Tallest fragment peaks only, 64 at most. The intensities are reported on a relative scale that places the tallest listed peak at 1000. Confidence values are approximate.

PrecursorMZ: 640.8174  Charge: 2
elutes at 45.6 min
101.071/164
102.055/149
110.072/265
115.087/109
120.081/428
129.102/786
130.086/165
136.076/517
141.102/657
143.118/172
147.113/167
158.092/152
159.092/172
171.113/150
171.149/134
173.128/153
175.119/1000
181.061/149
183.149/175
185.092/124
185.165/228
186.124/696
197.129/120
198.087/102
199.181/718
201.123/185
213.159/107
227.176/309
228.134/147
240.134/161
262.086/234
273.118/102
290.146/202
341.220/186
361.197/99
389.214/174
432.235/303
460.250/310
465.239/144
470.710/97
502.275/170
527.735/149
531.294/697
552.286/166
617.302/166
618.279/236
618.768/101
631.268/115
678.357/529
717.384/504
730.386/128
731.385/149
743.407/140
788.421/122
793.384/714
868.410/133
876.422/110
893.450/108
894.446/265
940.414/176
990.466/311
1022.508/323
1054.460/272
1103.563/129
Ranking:
- ILNM[+15.9949]N[+0.9840]FAAVDR (confidence 99%)
Organism: Moorella thermoacetica
Measured neutral mass: 1279.620 Da
Order not fixed by the main ion series: none
Annotated peaks: 175.119 is y1, 199.181 is a2, 793.384 is y7, 531.294 is y5, 678.357 is y6, 120.081 is immonium F, 990.466 is y9-CH4SO, 460.250 is y4, 227.176 is b2, 1054.460 is y9, 290.146 is y2, 341.220 is b3, 940.414 is y8, 389.214 is y3, 158.092 is y1-NH3, 527.735 is y9 2+, 876.422 is y8-CH4SO, 273.118 is y2-NH3, 470.710 is y8 2+

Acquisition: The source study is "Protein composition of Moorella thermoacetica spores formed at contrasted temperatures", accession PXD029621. Origin (species): Moorella thermoacetica ATCC 39073. The study asks how sporulation temperature affects the structure and protein composition of Moorella thermoacetica spores. Spores were produced at the optimal (55 °C) or low-limit (45 °C) temperature, and total spore protein extracts were compared by label-free shotgun proteomics on three biological replicates per temperature. Recorded for this sample: strain: ATCC 39073; material: spores; treatment: sporulation at 55 °C; medium: meat liver agar; extract: total spore protein extract. For digestion, trypsin was used. The peptide ions were fragmented by HCD; the mass spectrometer was Exactive Plus.